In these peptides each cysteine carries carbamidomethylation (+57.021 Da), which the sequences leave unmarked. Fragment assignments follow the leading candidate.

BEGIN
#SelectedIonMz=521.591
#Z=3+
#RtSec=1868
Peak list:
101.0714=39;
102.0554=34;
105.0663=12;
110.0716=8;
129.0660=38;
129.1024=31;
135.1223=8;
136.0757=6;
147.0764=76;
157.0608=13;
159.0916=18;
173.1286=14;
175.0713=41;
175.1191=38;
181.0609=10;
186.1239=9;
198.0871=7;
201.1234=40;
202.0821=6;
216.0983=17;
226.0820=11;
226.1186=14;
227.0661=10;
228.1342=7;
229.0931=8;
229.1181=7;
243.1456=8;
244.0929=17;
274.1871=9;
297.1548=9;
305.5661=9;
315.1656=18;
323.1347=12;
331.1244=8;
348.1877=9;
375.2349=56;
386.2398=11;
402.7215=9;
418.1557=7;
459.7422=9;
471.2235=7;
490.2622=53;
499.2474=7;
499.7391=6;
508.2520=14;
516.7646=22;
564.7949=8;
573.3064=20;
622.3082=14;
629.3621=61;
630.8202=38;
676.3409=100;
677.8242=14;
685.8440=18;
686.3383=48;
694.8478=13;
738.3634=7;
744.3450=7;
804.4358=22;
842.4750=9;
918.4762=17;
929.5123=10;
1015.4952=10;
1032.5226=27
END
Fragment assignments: 175.12 y1+; 274.19 y2+; 375.23 y3+; 490.26 y4+; 676.34 y5+; 804.44 y6+; 402.72 y6++; 918.48 y7+; 459.74 y7++; 1032.52 y8+; 516.76 y8++; 573.31 y9++; 630.82 y10++; 694.85 y11++; 738.36 y12++; 175.07 b2+; 418.16 b4+; 1015.50 y8-NH3+; 508.25 y8-NH3++; 564.79 y9-NH3++; 622.31 y10-NH3++; 685.84 y11-H2O++; 686.34 y11-NH3++; 157.06 b2-H2O+; 147.08 a2+; 173.13 int(TV-CO); 198.09 int(SQ-H2O); 201.12 int(TV); 216.10 int(SQ); 228.13 int(IN); 229.09 int(NN); 229.12 int(DI); 243.15 int(NK); 244.09 int(QD); 331.12 int(SQD); 101.07 Q immonium; 159.09 W immonium
Interpretation: SSQDINNKWDTVR
Assignment confidence: 0.99
Modifications: none; Chemical formula: C65H103N21O24; Calculated monoisotopic mass: 1561.7485 Da; Cleavages seen: 12 of 12; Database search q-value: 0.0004; From protein: Alpha-actinin-3 (Actn3, O88990); Species: Mus musculus; Specificity: one end was not made by the enzyme; Order not shown by the fragments: none

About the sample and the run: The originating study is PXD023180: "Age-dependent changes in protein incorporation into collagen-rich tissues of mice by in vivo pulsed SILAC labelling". This sample is of Mus musculus origin. Conditions of this sample: treatment: pulsed SILAC heavy lysine diet. Proteins were proteolysed with trypsin. Acquired with HCD fragmentation.